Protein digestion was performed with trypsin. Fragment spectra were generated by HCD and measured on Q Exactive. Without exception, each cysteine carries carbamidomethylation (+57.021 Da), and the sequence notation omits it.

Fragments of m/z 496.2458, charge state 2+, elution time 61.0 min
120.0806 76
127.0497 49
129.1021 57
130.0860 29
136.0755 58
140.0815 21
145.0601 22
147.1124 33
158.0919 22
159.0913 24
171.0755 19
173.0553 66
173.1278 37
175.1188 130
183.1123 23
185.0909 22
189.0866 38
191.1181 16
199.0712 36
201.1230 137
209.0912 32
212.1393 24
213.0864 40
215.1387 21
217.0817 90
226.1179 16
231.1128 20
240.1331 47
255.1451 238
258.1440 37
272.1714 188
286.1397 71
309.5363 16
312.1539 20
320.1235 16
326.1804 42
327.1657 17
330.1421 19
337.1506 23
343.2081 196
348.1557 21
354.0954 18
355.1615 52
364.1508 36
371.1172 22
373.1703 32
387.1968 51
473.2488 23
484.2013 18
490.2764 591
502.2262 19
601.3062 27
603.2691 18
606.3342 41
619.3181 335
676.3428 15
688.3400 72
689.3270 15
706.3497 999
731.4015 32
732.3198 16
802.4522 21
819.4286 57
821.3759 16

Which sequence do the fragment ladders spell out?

For the precursor at m/z 496.2458 in charge state 2+, the neutral mass is 990.477 Da.

We read the y series from the C-terminus, starting from water plus a proton (19.018):
y1 175.1188: +156.1010 = R
y2 272.1714: +97.0526 = P
y3 343.2081: +71.0367 = A
y4 490.2764: +147.0683 = F
y5 619.3181: +129.0417 = a mass that would fit E
y6 706.3497: +87.0316 = S
y7 819.4286: +113.0789 = L/I
Subtracting the last y ion from MH+: 172.06 = a gap, perhaps D + G

b ladder from the N-terminus, baseline proton = 1.007:
b2 173.0553: +172.0480 = a gap, perhaps D + G
b3 286.1397: +113.0844 = L/I
b4 373.1703: +87.0306 = S

Combined: [172.0480 Da]LS[129.0417 Da]FAPR. These steps give only the mass of each gap. L stands for leucine or isoleucine, which have the same mass.

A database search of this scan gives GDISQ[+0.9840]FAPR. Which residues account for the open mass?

GD accounts for the 172.0480 gap (calc. 172.048).
Q[+0.9840] accounts for the 129.0417 gap (calc. 129.043).
Peptide mass: 990.477 Da (calculated).

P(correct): 99%
Fragment assignments: 120.0806 imm. F | 145.0601 a2 | 158.0919 y1-17 | 173.0553 b2 | 173.1278 int. IS-28 | 175.1188 y1 | 183.1123 int. IS-18 | 189.0866 int. SQ[+0.9840]-28 | 199.0712 int. SQ[+0.9840]-18 | 201.1230 int. IS | 217.0817 int. SQ[+0.9840] | 255.1451 y2-17 | 258.1440 a3 | 272.1714 y2 | 286.1397 b3 | 326.1804 y3-17 | 343.2081 y3 | 348.1557 int. Q[+0.9840]FA | 355.1615 b4-18 | 364.1508 int. SQ[+0.9840]F | 373.1703 b4 | 473.2488 y4-17 | 484.2013 b5-18 | 490.2764 y4 | 619.3181 y5 | 688.3400 y6-18 | 689.3270 y6-17 | 706.3497 y6 | 819.4286 y7